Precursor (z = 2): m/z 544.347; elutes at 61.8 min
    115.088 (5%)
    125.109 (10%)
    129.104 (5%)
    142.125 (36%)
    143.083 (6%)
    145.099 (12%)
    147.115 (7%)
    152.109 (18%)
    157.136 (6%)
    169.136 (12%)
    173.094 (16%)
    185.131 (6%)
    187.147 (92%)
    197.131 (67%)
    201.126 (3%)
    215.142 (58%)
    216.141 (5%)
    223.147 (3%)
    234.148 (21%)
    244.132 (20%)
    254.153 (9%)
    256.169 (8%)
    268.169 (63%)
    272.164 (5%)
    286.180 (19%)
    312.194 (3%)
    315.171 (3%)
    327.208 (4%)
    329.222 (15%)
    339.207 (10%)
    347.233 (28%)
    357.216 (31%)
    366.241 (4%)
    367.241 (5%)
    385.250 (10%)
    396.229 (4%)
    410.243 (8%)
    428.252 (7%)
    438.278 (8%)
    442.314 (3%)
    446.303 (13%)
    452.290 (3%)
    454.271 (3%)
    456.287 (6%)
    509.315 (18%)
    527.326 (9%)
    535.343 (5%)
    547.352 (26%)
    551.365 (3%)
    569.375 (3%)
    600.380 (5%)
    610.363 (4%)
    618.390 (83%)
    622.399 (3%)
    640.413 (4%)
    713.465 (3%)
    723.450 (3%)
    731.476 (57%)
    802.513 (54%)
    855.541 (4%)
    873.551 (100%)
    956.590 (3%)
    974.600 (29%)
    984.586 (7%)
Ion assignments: 147.115 y1 +K, 234.148 y2 +S, 347.233 y3 +L, 446.303 y4 +V, 547.352 y5 +T, 618.390 y6 +A, 731.476 y7 +I, 366.241 y7 2+, 802.513 y8 +A, 873.551 y9 +A, 974.600 y10 +T, 215.142 b2 +LT, 286.180 b3 +A, 357.216 b4 +A, 129.104 y1-H2O, 329.222 y3-H2O, 600.380 y6-H2O, 713.465 y7-H2O, 855.541 y9-H2O, 956.590 y10-H2O, 197.131 b2-H2O, 268.169 b3-H2O, 339.207 b4-H2O, 452.290 b5-H2O, 723.450 b8-H2O, 187.147 a2, 535.343 precursor-H2O 2+, 115.088 int(AA-CO), 143.083 int(AA), 145.099 int(TA-CO), 157.136 int(AI-CO), 173.094 int(TA), 185.131 int(AI), 201.126 int(TV), 244.132 int(TAA), 254.153 int(ATV-H2O), 256.169 int(AAI), 272.164 int(ATV), 327.208 int(AAIA), 385.250 int(IATV)
Peptide: LTAAIATVLSK, secure, 99%
Modified residues: none; Molecular formula: C49H90N12O15; Intensity explained: 83%; Bonds covered: 10 of 10; Observed mass: 1086.679 Da; Termini: one end was not made by the enzyme

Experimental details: Experimental condition: material: bacterial cells; medium: meat simulation medium; time: exponential growth phase. Enzyme used for proteolysis: trypsin. Measured on Q Exactive HF-X (HCD).